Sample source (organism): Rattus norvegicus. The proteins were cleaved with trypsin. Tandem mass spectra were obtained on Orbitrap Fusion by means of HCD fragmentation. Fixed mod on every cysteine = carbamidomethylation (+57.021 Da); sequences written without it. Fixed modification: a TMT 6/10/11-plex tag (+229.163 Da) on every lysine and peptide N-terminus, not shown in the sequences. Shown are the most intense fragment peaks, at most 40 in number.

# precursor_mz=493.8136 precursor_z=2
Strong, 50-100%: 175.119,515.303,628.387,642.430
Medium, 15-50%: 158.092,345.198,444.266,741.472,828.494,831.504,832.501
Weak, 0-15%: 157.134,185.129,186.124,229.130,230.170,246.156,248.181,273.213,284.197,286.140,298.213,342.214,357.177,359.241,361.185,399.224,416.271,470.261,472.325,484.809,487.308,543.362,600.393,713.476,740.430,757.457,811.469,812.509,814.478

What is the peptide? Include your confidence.
DVAILAR
Posterior probability: 0.99

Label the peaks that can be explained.
157.134	internal AI-CO
158.092	y1-NH3
175.119	y1
185.129	internal AI
229.130	y2-NH3
230.170	intact tag
246.156	y2
284.197	internal VAI
298.213	internal AIL
342.214	y3-NH3
345.198	b1
359.241	y3
416.271	a2
444.266	b2
472.325	y4
484.809	precursor-H2O++
487.308	a3
515.303	b3
543.362	y5
600.393	a4
628.387	b4
642.430	y6
713.476	a5
741.472	b5
812.509	b6